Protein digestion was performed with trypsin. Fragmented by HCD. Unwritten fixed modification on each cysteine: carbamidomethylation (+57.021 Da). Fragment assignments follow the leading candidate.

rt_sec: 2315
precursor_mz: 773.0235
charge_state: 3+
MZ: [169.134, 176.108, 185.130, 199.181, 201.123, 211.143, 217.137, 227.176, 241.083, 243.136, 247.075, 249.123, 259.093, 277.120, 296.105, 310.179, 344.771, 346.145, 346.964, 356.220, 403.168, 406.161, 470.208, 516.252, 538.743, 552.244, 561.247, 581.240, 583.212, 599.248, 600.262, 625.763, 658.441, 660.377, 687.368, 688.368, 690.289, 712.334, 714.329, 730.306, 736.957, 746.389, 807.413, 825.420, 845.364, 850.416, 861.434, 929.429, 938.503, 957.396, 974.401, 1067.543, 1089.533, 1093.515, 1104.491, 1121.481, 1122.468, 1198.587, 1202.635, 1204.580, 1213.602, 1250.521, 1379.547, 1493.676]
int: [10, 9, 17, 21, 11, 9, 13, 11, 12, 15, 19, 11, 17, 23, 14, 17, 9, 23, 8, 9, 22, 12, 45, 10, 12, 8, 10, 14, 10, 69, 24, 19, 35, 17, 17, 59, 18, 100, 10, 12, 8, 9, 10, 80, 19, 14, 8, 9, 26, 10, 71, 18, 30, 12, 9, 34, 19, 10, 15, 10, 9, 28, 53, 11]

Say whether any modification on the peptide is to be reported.
No.

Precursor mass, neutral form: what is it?
Neutral mass: 2316.049 Da; formula: (m/z − 1.00728) × 3.

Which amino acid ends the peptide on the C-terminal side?
Lysine, i.e. K.

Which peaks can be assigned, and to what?
310.179,y2 +YK
470.208,y3 +C
599.248,y4 +E
712.334,y5 +L
825.420,y6 +L
938.503,y7 +I
1067.543,y8 +E
845.364,b7
974.401,b8 +E
1121.481,b9 +F
561.247,b9^2
1250.521,b10 +E
625.763,b10^2
1379.547,b11 +E
690.289,b11^2
581.240,y4-H2O
807.413,y6-H2O
957.396,b8-NH3
552.244,b9-H2O^2
217.137,a2
199.181,int IL-CO
227.176,int IL
241.083,int EE-H2O
243.136,int EI
249.123,int EF-CO
259.093,int EE
277.120,int EF
356.220,int EIL
403.168,int LEC
406.161,int EFE
516.252,int LLEC

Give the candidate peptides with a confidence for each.
LMFHNSDEFEEILLECYK
Est. probability: 0.99

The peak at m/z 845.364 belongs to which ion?
The peak at m/z 845.364 is b7: the first 7 residues (LMFHNSD), charge 1+.

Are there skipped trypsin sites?
There are none.

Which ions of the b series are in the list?
b7, b8, b9, b10 and b11.